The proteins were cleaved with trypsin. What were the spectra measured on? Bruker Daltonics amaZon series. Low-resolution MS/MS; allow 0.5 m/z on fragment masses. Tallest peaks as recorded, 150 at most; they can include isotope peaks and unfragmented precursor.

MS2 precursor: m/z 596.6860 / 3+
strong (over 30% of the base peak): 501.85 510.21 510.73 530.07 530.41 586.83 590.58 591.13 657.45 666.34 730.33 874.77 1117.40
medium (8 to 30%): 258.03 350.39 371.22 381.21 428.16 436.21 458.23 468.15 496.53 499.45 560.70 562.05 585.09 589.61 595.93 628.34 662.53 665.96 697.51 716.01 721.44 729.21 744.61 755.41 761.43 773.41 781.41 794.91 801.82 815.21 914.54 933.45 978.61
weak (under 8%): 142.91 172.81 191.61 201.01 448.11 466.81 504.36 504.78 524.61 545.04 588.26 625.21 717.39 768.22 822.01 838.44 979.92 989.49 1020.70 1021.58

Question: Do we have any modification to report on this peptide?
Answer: No reportable modification.

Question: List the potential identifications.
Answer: {"LSKEELVDIVYKPVR": "secure, 99%"}

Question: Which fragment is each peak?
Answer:
  371.22 y3 +PVR
  499.45 y4 +K
  662.53 y5 +Y
  761.43 y6 +V
  381.21 y6^2
  874.77 y7 +I
  989.49 y8 +D
  545.04 y9^2 +V
  666.34 y11^2 +EL
  730.33 y12^2 +E
  794.91 y13^2 +K
  530.07 y13^3
  838.44 y14^2 +S
  201.01 b2 +LS
  458.23 b4 +KE
  914.54 b8
  721.44 y12-H2O^2
  781.41 b7-H2O
  590.58 parent-H2O^3

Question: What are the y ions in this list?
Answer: y3, y4, y5, y6, y7, y8, y9, y11, y12, y13 and y14.

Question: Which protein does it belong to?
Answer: AprA (aprA, A6YCU3), residues 497 to 511.

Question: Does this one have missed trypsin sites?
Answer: The count is 1, after K3.